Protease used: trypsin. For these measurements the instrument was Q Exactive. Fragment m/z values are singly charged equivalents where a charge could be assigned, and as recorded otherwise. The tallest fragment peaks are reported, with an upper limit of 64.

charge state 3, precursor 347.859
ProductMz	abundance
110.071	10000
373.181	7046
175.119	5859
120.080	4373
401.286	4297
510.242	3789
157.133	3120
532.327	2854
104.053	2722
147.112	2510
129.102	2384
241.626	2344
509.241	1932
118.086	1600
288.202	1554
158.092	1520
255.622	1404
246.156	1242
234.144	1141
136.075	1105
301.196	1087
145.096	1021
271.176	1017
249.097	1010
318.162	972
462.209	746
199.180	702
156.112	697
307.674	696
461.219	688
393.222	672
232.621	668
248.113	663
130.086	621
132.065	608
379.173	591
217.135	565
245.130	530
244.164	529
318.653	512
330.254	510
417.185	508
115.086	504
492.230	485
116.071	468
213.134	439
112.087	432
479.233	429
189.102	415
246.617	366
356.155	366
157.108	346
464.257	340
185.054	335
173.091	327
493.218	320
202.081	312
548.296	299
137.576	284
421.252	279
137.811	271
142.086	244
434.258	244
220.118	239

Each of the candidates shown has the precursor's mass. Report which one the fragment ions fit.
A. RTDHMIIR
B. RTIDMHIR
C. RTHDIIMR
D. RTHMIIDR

A, i.e. RTDHMIIR. Matching b and y ions: 7 for A, 3 for B, 4 for C and 1 for D.

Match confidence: near certain
What each peak is:
104.053 → imm. M
110.071 → imm. H
112.087 → imm. R-NH3
157.108 → y1-H2O
158.092 → y1-NH3
175.119 → y1
217.135 → internal-MI-CO
245.130 → internal-MI
246.617 → b4-H2O++
255.622 → b4++
271.176 → y2-NH3
288.202 → y2
356.155 → b3-NH3
373.181 → b3
401.286 → y3
492.230 → b4-H2O
493.218 → b4-NH3
510.242 → b4
532.327 → y4